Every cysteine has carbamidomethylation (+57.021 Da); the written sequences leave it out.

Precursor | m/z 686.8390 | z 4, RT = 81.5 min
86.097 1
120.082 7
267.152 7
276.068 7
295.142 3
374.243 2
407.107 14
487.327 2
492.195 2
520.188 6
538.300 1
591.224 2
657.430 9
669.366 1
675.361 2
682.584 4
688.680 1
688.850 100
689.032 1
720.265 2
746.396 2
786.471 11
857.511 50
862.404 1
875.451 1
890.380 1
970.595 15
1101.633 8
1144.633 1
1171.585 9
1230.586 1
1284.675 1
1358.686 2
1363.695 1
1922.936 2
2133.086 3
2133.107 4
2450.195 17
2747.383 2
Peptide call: FFTDTPLSLGDHELPEAQAHYISR - about even; or FFTDTPLSIGDHELPEAQAHYISR - about even
I/L variants: identical fragment masses.
Observed mass: 2743.327 Da
Annotation (top candidate):
86.097 1 L/I immonium
120.082 7 F immonium
267.152 7 a2
276.068 7 unassigned
295.142 3 b2
374.243 2 unassigned
407.107 14 unassigned
487.327 2 unassigned
492.195 2 unassigned
520.188 6 unassigned
538.300 1 y4
591.224 2 unassigned
657.430 9 unassigned
669.366 1 unassigned
675.361 2 y5
682.584 4 parent-NH3^4+
688.680 1 unassigned
688.850 100 unassigned
689.032 1 unassigned
720.265 2 unassigned
746.396 2 y6
786.471 11 unassigned
857.511 50 unassigned
862.404 1 unassigned
875.451 1 unassigned
890.380 1 unassigned
970.595 15 unassigned
1101.633 8 unassigned
1144.633 1 unassigned
1171.585 9 y10
1230.586 1 unassigned
1284.675 1 y11
1358.686 2 unassigned
1363.695 1 unassigned
1922.936 2 y17
2133.086 3 y19
2133.107 4 unassigned
2450.195 17 y22
2747.383 2 unassigned

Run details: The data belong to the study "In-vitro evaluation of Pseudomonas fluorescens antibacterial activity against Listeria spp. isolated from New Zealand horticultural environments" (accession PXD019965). Origin (species): Pseudomonas fluorescens. Sample conditions: material: cells; medium: BHI broth; time: 24 h growth; extract: whole-cell lysate, tryptic digest. Enzyme used for proteolysis: trypsin. Which instrument? TripleTOF 6600.